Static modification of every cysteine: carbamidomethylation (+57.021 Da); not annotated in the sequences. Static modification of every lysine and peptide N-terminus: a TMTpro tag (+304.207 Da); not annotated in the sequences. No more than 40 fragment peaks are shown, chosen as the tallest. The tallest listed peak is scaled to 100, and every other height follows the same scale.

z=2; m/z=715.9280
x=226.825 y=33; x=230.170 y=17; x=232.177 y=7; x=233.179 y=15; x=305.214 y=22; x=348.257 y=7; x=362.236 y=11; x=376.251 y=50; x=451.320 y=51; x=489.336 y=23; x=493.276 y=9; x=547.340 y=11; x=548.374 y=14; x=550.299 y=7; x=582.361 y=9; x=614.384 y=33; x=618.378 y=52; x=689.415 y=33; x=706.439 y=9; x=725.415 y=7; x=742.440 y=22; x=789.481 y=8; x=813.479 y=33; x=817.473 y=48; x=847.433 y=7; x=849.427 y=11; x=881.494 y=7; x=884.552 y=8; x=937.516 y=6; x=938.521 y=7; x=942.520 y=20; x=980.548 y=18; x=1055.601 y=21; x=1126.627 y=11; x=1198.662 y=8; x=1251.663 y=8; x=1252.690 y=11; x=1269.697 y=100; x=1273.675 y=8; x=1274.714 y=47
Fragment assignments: intact tag 305.21, a1 348.26, b1 376.25, y1 451.32, b2 489.34, y2 614.38, b3 618.38, b4 689.42, y3-NH3 725.42, y3 742.44, a5 789.48, y4 813.48, b5 817.47, y5 942.52, y6 1055.60
Peptide call: ALEAQYK
Confidence: 99%
PTMs: only the fixed ones
Formula: C53[13C]14H109N11[15N]4O18
Calculated monoisotopic mass: 1429.8426 Da
Error: -0.8 ppm
Share of listed intensity explained: 52%
Source protein: TIGR03545 family protein (Bd2946, Q6MJ40)
Location: 278-284
Residues whose order the peaks leave open: none

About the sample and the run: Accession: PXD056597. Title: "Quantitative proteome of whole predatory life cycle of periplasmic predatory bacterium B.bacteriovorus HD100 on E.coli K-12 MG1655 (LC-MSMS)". The biological source of the sample is Bdellovibrio bacteriovorus HD100. Experimental condition: strain: HD100 and K-12 MG1655; material: cell pellet; genotype: wild type; medium: Ca/HEPES buffer. The peptides result from digestion with trypsin. Instrument of acquisition: Orbitrap Fusion Lumos.